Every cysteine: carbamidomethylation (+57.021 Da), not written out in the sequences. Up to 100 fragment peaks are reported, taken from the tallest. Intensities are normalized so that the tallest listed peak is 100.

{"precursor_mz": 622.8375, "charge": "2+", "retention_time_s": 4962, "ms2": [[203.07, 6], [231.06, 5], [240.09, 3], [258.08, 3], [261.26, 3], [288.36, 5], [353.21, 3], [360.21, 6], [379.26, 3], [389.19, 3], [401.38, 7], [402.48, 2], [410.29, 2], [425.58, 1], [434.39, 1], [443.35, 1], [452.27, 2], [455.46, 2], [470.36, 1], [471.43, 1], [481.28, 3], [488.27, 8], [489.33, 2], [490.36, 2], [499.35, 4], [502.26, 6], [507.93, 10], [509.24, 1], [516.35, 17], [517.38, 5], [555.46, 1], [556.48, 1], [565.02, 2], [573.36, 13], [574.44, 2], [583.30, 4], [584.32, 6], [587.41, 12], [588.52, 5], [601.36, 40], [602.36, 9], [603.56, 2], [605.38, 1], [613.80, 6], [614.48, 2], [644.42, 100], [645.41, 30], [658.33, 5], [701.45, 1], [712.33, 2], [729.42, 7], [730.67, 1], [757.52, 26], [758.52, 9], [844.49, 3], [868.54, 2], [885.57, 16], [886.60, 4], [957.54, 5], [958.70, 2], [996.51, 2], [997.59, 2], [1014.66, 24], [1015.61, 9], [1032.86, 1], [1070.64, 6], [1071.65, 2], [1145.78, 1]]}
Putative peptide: VMEQLGADILR (0.99)
Modifications: none
Monoisotopic mass: 1243.6595 Da
Intensity explained: 86%
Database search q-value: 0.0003
Residues whose order the peaks leave open: V1-M2
Peak assignments: 203.07 a2 | 231.06 b2 | 288.36 y2 | 360.21 b3 | 379.26 y7^2+ | 401.38 y3 | 402.48 y3 M+1 | 488.27 b4 | 489.33 b4 M+1 | 499.35 y4-17 | 507.93 y9^2+ | 516.35 y4 | 517.38 y4 M+1 | 573.36 y10^2+ or a5 | 583.30 b5-18 | 584.32 b5-17 | 587.41 y5 | 588.52 y5 M+1 | 601.36 b5 | 602.36 b5 M+1 | 644.42 y6 | 645.41 y6 M+1 | 658.33 b6 | 729.42 b7 | 757.52 y7 | 758.52 y7 M+1 | 844.49 b8 | 868.54 y8-17 | 885.57 y8 | 886.60 y8 M+1 | 957.54 b9 | 958.70 b9 M+1 | 1014.66 y9 | 1015.61 y9 M+1 | 1070.64 b10 | 1071.65 b10 M+1

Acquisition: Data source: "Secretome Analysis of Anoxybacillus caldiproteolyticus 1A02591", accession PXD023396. The analysed material came from Thermaerobacillus caldiproteolyticus. Recorded for this sample: strain: 1A02591; material: culture supernatant (secretome); medium: casein medium (0.3% casein, 0.2% yeast extract, artificial seawater, pH 7.5); time: 12 h growth at 55°C; extract: TCA/acetone precipitated proteins, trypsin digest; genome: JAEILW000000000. The digestion used trypsin. The measurements used LTQ Orbitrap Elite as the mass spectrometer and CID for fragmentation. The fragment scans are low resolution (about ±0.5 m/z).